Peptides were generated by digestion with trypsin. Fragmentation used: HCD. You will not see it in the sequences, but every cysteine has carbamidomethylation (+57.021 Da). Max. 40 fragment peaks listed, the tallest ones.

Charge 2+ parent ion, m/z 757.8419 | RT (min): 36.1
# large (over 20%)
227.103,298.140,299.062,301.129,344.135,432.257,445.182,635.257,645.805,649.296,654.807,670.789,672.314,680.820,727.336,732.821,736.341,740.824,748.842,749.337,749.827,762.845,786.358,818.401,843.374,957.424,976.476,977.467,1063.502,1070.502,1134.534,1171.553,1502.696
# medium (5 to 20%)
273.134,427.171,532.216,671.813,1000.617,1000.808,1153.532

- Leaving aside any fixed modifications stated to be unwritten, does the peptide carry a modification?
  Yes. On the peptide: carbamylation on the N-terminus.

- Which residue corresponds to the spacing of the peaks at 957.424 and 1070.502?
  Subtraction gives 113.078, which matches the residue mass of leucine or isoleucine (L/I) (113.084).

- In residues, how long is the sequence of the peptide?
  The peptide has 12 residues.

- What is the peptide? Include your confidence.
  1. (+43.01)-YHTINGHNCEVK: 99%

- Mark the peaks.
  649.296 [y5] | 786.358 [y6 +H] | 843.374 [y7 +G] | 957.424 [y8 +N] | 1070.502 [y9 +I] | 1171.553 [y10 +T] | 654.807 [y11 2+ +H] | 344.135 [b2 +(+43.01)-YH] | 445.182 [b3 +T] | 672.314 [b5 +IN] | 635.257 [b10 2+] | 1153.532 [y10-H2O] | 645.805 [y11-H2O 2+] | 427.171 [b3-H2O] | 748.842 [parent-H2O 2+] | 749.337 [parent-NH3 2+]

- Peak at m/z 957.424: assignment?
  The annotation at m/z 957.424 is y8, which stands for the last 8 residues (NGHNCEVK), charge 1+.

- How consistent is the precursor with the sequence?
  Referenced to the computed m/z of 757.8439, the error is -2.6 ppm.

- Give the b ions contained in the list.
  b2, b3, b5 and b10.

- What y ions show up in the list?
  y5, y6, y7, y8, y9, y10 and y11.